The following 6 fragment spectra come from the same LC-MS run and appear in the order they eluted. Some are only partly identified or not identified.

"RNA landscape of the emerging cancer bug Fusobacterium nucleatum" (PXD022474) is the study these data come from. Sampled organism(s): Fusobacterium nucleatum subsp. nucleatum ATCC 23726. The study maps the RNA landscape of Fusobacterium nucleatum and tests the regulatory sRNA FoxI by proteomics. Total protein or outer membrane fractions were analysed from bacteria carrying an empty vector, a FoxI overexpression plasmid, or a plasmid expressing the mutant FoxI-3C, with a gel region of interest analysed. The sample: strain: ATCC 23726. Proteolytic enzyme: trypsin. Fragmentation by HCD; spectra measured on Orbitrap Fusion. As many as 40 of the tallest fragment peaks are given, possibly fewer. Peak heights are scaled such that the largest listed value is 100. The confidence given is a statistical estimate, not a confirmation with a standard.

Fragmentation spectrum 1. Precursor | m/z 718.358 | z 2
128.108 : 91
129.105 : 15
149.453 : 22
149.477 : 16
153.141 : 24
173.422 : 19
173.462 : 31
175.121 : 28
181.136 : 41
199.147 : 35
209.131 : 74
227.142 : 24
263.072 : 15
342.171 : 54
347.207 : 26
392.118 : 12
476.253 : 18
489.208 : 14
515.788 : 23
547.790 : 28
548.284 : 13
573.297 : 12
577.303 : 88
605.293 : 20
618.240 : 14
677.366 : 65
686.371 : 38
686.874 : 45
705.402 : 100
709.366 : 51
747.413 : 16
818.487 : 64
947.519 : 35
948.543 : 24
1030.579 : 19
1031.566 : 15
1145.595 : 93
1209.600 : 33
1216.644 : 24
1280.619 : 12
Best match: [+42.0106]-IADM[+15.9949]EIKTETAR (probable)
PTMs: acetylation on the N-terminus and oxidation on M4
Molecular formula: C59H102N16O23S
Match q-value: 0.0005
Protein match: Acyl-CoA dehydrogenase, C-terminal domain protein (acdA, D5REL3)
Observed mass: 1434.701 Da
Labelled peaks: 175.12 -> y1 | 347.21 -> y3 | 476.25 -> y4 | 577.30 -> y5 | 705.40 -> y6 | 818.49 -> y7 | 947.52 -> y8 | 547.79 -> y9 2+ | 1209.60 -> y10 | 605.29 -> y10 2+ | 1280.62 -> y11 | 227.14 -> b2 | 342.17 -> b3 | 489.21 -> b4 | 618.24 -> b5 | 515.79 -> y9-CH4SO 2+ | 1145.60 -> y10-CH4SO | 573.30 -> y10-CH4SO 2+ | 209.13 -> b2-H2O | 128.11 -> a1 | 199.15 -> a2 | 686.37 -> precursor-CH4SO 2+ | 709.37 -> precursor-H2O 2+ | 263.07 -> DM[+15.9949] internal | 392.12 -> DM[+15.9949]E internal | 686.87 -> precursor-CH4SO 2+ iso1

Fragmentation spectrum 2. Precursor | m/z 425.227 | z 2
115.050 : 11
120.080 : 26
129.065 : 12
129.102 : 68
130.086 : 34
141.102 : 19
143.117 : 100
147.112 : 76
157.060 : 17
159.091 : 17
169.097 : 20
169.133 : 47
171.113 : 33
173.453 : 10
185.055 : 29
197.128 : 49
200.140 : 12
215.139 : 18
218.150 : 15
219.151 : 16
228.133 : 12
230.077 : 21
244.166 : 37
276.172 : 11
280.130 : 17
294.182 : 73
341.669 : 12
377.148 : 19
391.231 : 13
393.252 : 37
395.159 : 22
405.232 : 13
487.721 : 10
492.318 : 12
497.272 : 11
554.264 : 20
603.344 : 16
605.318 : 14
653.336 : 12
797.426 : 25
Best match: NN[+0.9840]QVVFK (likely); alternatively N[+0.9840]NQVVFK (unlikely)
Observed mass: 848.439 Da
Labelled peaks (top candidate): 147.11 -> y1 | 294.18 -> y2 | 393.25 -> y3 | 492.32 -> y4 | 230.08 -> b2 | 129.10 -> y1-H2O | 130.09 -> y1-NH3 | 276.17 -> y2-H2O | 603.34 -> y5-NH3 | 120.08 -> imm. F

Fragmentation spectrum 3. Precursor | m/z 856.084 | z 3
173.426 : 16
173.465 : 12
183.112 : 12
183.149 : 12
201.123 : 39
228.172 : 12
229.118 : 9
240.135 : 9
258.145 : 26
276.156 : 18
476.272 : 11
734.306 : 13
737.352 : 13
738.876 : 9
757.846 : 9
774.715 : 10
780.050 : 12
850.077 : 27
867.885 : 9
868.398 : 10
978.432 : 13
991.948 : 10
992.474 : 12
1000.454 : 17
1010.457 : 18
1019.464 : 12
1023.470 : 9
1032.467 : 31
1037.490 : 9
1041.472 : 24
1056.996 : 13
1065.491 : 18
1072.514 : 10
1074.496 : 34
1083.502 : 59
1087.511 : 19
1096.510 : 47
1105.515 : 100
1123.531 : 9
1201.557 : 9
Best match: EVKPIAAEVDENERFPVETVEK plus a calcium ion in place of two protons (+37.947 Da), site not determined (possible)
Observed mass: 2565.230 Da
Labelled peaks: 276.16 -> y2 | 476.27 -> y4 | 738.88 -> y12 2+ | 1000.45 -> y17 2+ | 1057.00 -> y18 2+ | 1105.52 -> y19 2+ | 737.35 -> y19 3+ | 780.05 -> y20 3+ | 229.12 -> b2 | 1096.51 -> b19 2+ | 258.15 -> y2-H2O | 991.95 -> y17-NH3 2+ | 1072.51 -> b10-H2O | 1201.56 -> b11-H2O | 1037.49 -> b18-NH3 2+ | 1087.51 -> b19-H2O 2+ | 201.12 -> a2 | 850.08 -> precursor-H2O 3+ | 228.17 -> VK internal

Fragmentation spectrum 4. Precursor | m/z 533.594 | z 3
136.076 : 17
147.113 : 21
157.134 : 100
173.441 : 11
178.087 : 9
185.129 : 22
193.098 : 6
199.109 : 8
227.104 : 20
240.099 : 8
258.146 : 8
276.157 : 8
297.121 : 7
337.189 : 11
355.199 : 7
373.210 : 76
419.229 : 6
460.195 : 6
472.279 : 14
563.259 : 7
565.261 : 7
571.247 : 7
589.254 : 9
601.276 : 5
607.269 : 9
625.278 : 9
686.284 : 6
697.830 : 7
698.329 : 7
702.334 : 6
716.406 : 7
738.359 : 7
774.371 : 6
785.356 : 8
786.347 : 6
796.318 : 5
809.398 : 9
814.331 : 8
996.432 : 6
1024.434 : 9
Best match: AIEQGYQALEVPEK plus an aluminium ion in place of three protons (+23.958 Da), site not determined (probable)
Protein match: Acyl-CoA dehydrogenase, C-terminal domain protein (acdA, D5REL3)
Observed mass: 1597.760 Da
Labelled peaks: 147.11 -> y1 | 276.16 -> y2 | 373.21 -> y3 | 472.28 -> y4 | 625.28 -> y5 | 738.36 -> y6 | 809.40 -> y7 | 185.13 -> b2 | 258.15 -> y2-H2O | 355.20 -> y3-H2O | 607.27 -> y5-H2O | 157.13 -> a2 | 199.11 -> PE-CO internal | 227.10 -> PE internal | 136.08 -> imm. Y

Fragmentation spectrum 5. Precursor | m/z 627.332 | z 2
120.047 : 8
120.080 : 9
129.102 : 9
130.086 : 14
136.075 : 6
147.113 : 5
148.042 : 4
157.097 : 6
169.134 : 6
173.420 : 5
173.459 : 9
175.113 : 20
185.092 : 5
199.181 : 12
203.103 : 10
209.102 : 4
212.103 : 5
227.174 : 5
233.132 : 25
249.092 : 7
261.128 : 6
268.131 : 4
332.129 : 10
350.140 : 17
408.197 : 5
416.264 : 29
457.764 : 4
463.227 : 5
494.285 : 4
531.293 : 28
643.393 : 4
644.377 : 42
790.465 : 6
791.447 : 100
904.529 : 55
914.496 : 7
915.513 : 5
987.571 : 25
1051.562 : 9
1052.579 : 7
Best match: TTM[+15.9949]IFIN[+0.9840]QIR (confident)
PTMs: oxidation on M3 and deamidation on N7
Molecular formula: C55H92N14O17S
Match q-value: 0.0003
Protein match: Protein RecA (recA, Q8RFY0)
Observed mass: 1252.649 Da
Labelled peaks: 416.26 -> y3 | 531.29 -> y4 | 644.38 -> y5 | 791.45 -> y6 | 904.53 -> y7 | 1051.56 -> y8 | 203.10 -> b2 | 350.14 -> b3 | 463.23 -> b4 | 987.57 -> y8-CH4SO | 185.09 -> b2-H2O | 332.13 -> b3-H2O | 233.13 -> M[+15.9949]I-CO internal | 249.09 -> TM[+15.9949] internal | 261.13 -> M[+15.9949]I internal | 408.20 -> M[+15.9949]IF internal | 120.08 -> imm. F

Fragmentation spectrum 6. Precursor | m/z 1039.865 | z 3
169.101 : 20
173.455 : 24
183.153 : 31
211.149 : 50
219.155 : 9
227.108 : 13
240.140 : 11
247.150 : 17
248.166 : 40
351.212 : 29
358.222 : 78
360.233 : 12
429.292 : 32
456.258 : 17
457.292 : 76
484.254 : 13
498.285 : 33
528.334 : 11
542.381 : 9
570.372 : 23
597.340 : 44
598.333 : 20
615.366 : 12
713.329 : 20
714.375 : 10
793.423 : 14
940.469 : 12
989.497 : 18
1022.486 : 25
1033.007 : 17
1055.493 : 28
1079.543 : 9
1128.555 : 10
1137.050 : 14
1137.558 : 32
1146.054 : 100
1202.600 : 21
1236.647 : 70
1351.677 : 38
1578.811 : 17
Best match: VSAPLFVIPESGLNDNLN[+0.9840]GTERPVSFDTK (possible)
Observed mass: 3116.573 Da
Labelled peaks: 248.17 -> y2 | 793.42 -> y7 | 1236.65 -> y11 | 1351.68 -> y12 | 1578.81 -> y14 | 989.50 -> y18 2+ | 1033.01 -> y19 2+ | 1146.05 -> y21 2+ | 1202.60 -> y22 2+ | 615.37 -> b6 | 1137.05 -> y21-H2O 2+ | 1137.56 -> y21-NH3 2+ | 169.10 -> b2-H2O | 240.14 -> b3-H2O | 597.34 -> b6-H2O | 360.23 -> LFV internal | 484.25 -> TERP internal | 570.37 -> PLFVI internal